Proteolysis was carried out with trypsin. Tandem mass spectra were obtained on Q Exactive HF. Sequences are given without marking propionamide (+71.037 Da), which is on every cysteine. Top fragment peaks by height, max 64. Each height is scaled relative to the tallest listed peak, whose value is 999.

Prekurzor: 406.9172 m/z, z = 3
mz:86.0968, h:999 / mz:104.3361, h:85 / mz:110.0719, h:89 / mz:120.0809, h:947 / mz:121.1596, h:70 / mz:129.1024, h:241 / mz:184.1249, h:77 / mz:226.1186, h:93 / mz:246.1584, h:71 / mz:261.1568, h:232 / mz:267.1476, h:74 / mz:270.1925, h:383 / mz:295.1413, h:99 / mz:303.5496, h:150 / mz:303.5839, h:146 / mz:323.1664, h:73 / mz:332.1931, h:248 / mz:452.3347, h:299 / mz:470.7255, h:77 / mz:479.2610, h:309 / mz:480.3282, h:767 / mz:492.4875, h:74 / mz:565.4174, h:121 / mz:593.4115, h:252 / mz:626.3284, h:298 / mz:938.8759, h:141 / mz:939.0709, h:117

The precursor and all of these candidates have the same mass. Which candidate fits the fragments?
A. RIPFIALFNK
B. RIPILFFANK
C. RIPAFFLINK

Answer: B
Looking at matched b and y ions, we get 3 for A, 8 for B and 3 for C.

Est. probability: 0.99
Assigned peaks: y2 at 261.1568, y3 at 332.1931, y4 at 479.2610, y5 at 626.3284, b2 at 270.1925, b3^2 at 184.1249, b4 at 480.3282, b5 at 593.4115, y1-H2O at 129.1024, a4 at 452.3347, a5 at 565.4174, internal FF-CO at 267.1476, internal FF at 295.1413, imm L/I at 86.0968, imm F at 120.0809